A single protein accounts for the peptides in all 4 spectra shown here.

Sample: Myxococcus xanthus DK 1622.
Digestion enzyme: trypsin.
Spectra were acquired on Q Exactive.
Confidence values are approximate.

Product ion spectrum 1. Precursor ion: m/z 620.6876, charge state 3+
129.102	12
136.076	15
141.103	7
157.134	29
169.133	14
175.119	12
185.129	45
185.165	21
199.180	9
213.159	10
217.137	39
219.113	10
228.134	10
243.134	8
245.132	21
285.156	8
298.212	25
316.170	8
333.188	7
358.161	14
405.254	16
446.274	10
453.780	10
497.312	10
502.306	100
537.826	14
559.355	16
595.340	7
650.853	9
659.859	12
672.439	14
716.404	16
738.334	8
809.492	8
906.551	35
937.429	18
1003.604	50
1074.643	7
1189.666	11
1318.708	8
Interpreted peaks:
y1	175.119
y3	333.188
y4	446.274
y5	559.355
y6	672.439
y7	809.492
y7²⁺	405.254
y8	906.551
y8²⁺	453.780
y9	1003.604
y9²⁺	502.306
y10	1074.643
y10²⁺	537.826
y11	1189.666
y11²⁺	595.340
y12	1318.708
y12²⁺	659.859
y13²⁺	716.404
b2	185.129
b3	298.212
y12-H2O²⁺	650.853
a2	157.134
internal IM-CO	217.137
internal LE	243.134
internal IM	245.132
internal AIM	316.170
internal LED	358.161
Ranking:
* LAIMLEDAPPHLLLASR (0.99)

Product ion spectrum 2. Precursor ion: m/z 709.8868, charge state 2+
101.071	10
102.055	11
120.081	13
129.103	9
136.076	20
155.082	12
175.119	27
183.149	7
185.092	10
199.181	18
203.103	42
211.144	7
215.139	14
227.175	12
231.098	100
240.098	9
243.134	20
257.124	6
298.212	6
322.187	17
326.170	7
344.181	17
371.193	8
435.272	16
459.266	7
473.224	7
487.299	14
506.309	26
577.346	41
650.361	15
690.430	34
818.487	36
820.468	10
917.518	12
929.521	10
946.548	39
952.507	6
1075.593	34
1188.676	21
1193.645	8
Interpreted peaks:
y1	175.119
y2	322.187
y3	435.272
y4	506.309
y5	577.346
y6	690.430
y7	818.487
y8	946.548
y9	1075.593
y10	1188.676
b2	231.098
b3	344.181
b4	473.224
y8-NH3	929.521
y11-H2O²⁺	650.361
b3-H2O	326.170
a2	203.103
internal EL-CO	215.139
internal EL	243.134
internal QQ	257.124
internal LEQ	371.193
imm Q	101.071
imm E	102.055
imm F	120.081
Ranking:
* TELEQQLAALFR (0.99)

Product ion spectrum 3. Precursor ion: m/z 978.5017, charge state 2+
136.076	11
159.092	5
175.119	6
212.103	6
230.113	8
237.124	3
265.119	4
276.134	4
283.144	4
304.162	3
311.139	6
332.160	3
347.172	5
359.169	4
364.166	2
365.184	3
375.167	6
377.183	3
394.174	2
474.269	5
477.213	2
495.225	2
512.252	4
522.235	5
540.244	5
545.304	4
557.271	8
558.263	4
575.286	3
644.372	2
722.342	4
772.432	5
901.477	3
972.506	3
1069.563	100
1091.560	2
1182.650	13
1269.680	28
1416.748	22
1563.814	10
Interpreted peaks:
y1	175.119
y2	304.162
y4	474.269
y5	545.304
y6	644.372
y7	772.432
y8	901.477
y9	972.506
y10	1069.563
y11	1182.650
y12	1269.680
y13	1416.748
y14	1563.814
b3	230.113
b5	540.244
b3-H2O	212.103
b4-H2O	375.167
b5-H2O	522.235
a5	512.252
internal TY-CO	237.124
internal TY	265.119
internal YF-CO	283.144
internal YF	311.139
imm Y	136.076
Ranking:
* GATYFFSLPAEQVAGLER (0.99)

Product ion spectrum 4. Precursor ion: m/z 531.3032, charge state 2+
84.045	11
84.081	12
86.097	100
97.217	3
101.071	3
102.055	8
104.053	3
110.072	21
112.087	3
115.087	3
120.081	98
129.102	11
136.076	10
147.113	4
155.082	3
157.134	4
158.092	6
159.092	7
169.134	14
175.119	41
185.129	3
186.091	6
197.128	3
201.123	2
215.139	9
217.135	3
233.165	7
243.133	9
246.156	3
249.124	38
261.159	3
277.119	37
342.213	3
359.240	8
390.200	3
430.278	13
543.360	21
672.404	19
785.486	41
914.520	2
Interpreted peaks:
y1	175.119
y2	246.156
y3	359.240
y4	430.278
y5	543.360
y6	672.404
y7	785.486
b2	277.119
b3	390.200
y1-NH3	158.092
y3-NH3	342.213
a2	249.124
internal LA-CO	157.134
internal LA	185.129
internal EL-CO	215.139
internal EL	243.133
imm E-H2O	84.045
imm L/I	86.097
imm E	102.055
imm R-NH3	112.087
imm F	120.081
Ranking:
* FELELALAR (0.99)

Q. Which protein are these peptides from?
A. Non-ribosomal peptide synthetase/polyketide synthase (MXAN_3779, Q1D5W2).